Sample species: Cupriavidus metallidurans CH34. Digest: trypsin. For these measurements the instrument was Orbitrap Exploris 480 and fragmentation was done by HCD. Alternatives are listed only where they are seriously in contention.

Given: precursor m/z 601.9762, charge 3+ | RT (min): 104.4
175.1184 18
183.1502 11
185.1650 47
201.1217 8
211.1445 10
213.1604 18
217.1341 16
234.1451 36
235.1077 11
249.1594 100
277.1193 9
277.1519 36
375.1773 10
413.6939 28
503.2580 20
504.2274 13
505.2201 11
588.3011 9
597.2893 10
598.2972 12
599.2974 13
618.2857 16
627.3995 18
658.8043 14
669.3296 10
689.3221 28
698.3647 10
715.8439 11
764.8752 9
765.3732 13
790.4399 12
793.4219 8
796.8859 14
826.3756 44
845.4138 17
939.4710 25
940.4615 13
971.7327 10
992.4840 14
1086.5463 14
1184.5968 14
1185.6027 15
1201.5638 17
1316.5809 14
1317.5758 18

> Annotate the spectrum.
175.1184: y1+ +R
503.2580: y4+ +QAE
618.2857: y5+ +D
689.3221: y6+ +A
826.3756: y7+ +H
413.6939: y7++
939.4710: y8+ +L
1086.5463: y9+ +F
277.1519: b2+ +YI
249.1594: a2+
185.1650: internal IV-CO
213.1604: internal IV

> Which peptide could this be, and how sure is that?
YIVIDNFLHADQAER
Posterior probability: 0.90

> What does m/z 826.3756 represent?
m/z 826.3756 = y7+; the last 7 residues (HADQAER), charge 1+.